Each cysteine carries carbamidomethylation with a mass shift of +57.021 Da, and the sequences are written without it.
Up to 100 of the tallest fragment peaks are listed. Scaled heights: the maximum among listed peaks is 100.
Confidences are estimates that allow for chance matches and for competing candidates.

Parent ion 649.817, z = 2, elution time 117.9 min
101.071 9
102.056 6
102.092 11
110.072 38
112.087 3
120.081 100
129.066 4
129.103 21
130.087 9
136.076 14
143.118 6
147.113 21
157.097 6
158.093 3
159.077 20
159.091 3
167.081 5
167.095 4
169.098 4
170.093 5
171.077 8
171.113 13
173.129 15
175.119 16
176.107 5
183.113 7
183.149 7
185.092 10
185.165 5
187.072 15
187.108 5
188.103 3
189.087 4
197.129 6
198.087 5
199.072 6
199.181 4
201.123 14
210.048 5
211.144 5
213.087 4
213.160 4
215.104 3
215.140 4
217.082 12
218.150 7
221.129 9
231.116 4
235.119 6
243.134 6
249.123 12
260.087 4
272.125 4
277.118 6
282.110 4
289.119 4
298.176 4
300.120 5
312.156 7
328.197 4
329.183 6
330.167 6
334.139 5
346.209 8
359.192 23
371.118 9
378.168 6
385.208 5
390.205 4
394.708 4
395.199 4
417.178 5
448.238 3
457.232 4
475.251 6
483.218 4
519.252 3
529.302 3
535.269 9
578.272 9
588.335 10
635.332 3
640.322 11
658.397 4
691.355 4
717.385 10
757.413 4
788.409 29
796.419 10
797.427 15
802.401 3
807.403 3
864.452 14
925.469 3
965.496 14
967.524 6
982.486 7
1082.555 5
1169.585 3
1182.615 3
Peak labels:
  147.113 y1
  218.150 y2
  346.209 y3
  475.251 y4
  588.335 y5
  717.385 y6
  359.192 y6++
  864.452 y7
  965.496 y8
  187.072 b2
  334.139 b3
  129.103 y1-H2O
  130.087 y1-NH3
  201.123 y2-NH3
  328.197 y3-H2O
  329.183 y3-NH3
  417.178 b4-H2O
  159.077 a2
  378.168 internal TFE
  390.205 internal FEL
  101.071 Imm-Q
  102.056 Imm-E
  120.081 Imm-F
ID: DAFTFELEQAK [confident, 99%]
Modified residues: none
Elemental formula: C59H87N13O20
Intensity explained: 40%
Backbone bonds with an ion: 9 of 10
Protein: Nuclear exosome regulator NRDE2 (nrde-2, G5EG51)
Species: Caenorhabditis elegans
Measured neutral mass: 1297.619 Da
Order not shown by the fragments: D1-A2

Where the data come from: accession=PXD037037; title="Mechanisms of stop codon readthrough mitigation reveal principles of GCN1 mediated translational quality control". The study's record names Caenorhabditis elegans and Homo sapiens. The digesting enzyme was trypsin. Note that the data were acquired on Q Exactive HF with HCD fragmentation.